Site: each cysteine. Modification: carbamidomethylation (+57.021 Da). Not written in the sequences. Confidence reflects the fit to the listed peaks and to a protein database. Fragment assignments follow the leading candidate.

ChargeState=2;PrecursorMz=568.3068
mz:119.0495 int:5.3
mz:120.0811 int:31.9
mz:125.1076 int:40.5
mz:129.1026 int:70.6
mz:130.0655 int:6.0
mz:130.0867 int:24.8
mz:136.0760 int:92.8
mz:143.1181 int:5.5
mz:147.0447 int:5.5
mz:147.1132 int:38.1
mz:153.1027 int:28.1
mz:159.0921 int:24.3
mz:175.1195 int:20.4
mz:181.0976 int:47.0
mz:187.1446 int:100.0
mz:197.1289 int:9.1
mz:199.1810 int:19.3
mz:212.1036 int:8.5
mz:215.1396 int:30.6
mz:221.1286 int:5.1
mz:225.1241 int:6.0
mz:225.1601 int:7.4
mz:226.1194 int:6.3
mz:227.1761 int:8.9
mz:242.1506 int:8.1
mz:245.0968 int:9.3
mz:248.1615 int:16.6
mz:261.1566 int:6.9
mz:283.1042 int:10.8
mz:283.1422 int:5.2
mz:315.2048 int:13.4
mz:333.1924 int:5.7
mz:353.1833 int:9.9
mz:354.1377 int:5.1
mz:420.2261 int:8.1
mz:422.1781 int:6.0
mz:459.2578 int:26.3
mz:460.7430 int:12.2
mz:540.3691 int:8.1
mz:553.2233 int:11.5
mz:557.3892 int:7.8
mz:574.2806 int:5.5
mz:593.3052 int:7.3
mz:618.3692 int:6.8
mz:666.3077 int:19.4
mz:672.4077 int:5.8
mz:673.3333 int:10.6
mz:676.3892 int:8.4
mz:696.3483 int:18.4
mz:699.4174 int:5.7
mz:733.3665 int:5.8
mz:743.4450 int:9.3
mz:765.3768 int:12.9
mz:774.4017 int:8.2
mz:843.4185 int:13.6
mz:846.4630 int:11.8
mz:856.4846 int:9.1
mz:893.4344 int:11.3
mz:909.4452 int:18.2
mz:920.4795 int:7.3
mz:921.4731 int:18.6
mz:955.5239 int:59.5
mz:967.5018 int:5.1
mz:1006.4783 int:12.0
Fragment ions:
y1	147.1132
y2	261.1566
y4	459.2578
y5	574.2806
y8	921.4731
b2	215.1396
b7	774.4017
y1-H2O	129.1026
y1-NH3	130.0867
b2-H2O	197.1289
a2	187.1446
imm(F)	120.0811
Likeliest peptide: TIFTVDPTNK (confidence 99%)
Calculated mass: 1134.5921 Da; Mass error: +6.1 ppm; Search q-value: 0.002; Protein: Protein unc-45 homolog B (A0A8R2AMH2); Protein positions: 104-113; Observed mass: 1134.599 Da
Further peaks fit a co-eluting peptide: EIQVLMSCR [z=2] - y1 175.1195, y4 553.2233, y5 666.3077, y6 765.3768, y7 893.4344

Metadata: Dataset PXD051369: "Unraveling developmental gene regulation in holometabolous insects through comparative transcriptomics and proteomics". The sample was prepared from Bombyx mori. Recorded for this sample: material: whole animal; time: pupa, day 3 post-pupation; stage: pupa. Proteins were digested with trypsin. Fragment spectra were generated by HCD and measured on Orbitrap Exploris 480.